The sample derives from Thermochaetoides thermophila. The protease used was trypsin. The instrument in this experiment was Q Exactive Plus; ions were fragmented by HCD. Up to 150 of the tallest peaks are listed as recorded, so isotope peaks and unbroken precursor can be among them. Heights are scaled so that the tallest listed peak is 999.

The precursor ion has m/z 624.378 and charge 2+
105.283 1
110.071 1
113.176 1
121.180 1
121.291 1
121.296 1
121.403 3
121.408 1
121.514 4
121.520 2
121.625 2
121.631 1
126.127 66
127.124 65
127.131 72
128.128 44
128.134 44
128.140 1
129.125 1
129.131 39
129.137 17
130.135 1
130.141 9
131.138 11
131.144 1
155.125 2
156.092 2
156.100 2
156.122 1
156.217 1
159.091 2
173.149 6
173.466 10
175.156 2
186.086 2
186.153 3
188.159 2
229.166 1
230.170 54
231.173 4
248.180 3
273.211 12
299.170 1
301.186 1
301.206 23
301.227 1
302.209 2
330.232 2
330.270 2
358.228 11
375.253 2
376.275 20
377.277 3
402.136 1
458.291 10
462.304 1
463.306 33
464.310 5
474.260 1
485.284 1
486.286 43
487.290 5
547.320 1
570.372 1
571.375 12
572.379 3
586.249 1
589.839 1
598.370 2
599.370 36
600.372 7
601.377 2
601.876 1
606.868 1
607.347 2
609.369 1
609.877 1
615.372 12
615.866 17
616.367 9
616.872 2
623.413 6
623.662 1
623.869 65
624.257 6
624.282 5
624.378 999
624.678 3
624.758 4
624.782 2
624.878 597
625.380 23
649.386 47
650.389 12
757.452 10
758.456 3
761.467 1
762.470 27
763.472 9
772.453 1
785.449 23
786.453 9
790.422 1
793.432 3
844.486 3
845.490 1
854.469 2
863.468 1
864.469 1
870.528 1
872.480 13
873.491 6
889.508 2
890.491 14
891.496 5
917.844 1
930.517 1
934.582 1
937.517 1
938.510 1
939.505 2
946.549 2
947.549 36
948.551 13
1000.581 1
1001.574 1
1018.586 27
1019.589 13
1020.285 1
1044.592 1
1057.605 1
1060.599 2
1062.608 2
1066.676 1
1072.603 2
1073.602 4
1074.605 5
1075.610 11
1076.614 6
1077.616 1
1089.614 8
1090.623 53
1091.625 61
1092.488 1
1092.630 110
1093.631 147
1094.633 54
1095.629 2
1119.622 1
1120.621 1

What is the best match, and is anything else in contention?
(tmt)-AGQLWSK(tmt)
ID confidence: 99%

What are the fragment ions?
- 126.13: reporter
- 127.12: reporter
- 127.13: reporter
- 128.13: reporter
- 128.13: reporter
- 128.14: reporter
- 129.13: reporter
- 129.13: reporter
- 129.14: reporter
- 130.14: reporter
- 130.14: reporter
- 131.14: reporter
- 131.14: reporter
- 159.09: W immonium
- 230.17: tag ion
- 231.17: tag ion M+1
- 273.21: a1
- 299.17: GQL internal
- 301.21: b1
- 302.21: b1 M+1
- 330.23: a2
- 358.23: b2
- 376.28: y1
- 377.28: y1 M+1
- 458.29: a3
- 463.31: y2
- 464.31: y2 M+1
- 486.29: b3
- 487.29: b3 M+1
- 571.38: a4
- 572.38: a4 M+1
- 599.37: b4
- 600.37: b4 M+1
- 601.38: b4 M+2
- 615.37: precursor-H2O^2+
- 615.87: precursor-NH3^2+
- 616.37: precursor-NH3^2+ M+1
- 616.87: precursor-NH3^2+ M+2
- 624.38: precursor^2+
- 649.39: y3
- 650.39: y3 M+1
- 757.45: a5
- 758.46: a5 M+1
- 762.47: y4
- 763.47: y4 M+1
- 785.45: b5
- 786.45: b5 M+1
- 844.49: a6
- 845.49: a6 M+1
- 854.47: b6-H2O
- 872.48: b6
- 930.52: y6-NH3
- 947.55: y6
- 948.55: y6 M+1

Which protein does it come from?
Dolichyl-diphosphooligosaccharide--protein glycosyltransferase subunit STT3 (CTHT_0009650, G0S0D7, Chaetomium thermophilum), residues 9 to 15.

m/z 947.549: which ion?
For m/z 947.549, the assignment is y6: the last 6 residues (GQLWSK), charge 1+.

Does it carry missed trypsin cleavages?
Missed cleavages: none.